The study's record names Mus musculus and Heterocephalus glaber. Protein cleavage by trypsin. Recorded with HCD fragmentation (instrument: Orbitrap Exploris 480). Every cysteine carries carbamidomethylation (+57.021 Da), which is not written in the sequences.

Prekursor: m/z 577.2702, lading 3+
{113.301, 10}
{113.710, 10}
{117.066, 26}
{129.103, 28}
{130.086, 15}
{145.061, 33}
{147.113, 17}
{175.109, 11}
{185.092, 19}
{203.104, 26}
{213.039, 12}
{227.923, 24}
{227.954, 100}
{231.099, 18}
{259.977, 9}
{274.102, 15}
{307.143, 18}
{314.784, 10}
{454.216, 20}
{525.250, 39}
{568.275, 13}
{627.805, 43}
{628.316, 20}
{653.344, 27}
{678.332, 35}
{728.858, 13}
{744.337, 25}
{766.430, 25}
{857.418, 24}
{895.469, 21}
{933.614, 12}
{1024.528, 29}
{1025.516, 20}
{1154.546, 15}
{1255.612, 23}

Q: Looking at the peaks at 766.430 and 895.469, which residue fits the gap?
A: The gap comes to 129.039. The residue that fits is glutamate (E), residue mass 129.043.

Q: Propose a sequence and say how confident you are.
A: SGETTTEEEIKAFCK
Estimated probability: 0.99
Not ruled out: none

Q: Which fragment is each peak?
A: y1+ at 147.113 | y2+ at 307.143 | y3+ at 454.216 | y4+ at 525.250 | y5+ at 653.344 | y6+ at 766.430 | y7+ at 895.469 | y8+ at 1024.528 | y10++ at 627.805 | y11++ at 678.332 | y12++ at 728.858 | b2+ at 145.061 | b3+ at 274.102 | y1-H2O+ at 129.103 | y1-NH3+ at 130.086 | y9-H2O++ at 568.275 | a2+ at 117.066 | internal TT-CO at 175.109 | internal TT-H2O at 185.092 | internal TT at 203.104 | internal ET at 231.099

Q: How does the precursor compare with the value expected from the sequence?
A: Compared with the calculated m/z (577.2698), the error amounts to +0.7 ppm.

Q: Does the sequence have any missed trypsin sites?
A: Yes; the enzyme missed 1, after K11.

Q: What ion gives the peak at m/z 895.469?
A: m/z 895.469 is due to y7+, that is, the last 7 residues (EIKAFCK), charge 1+.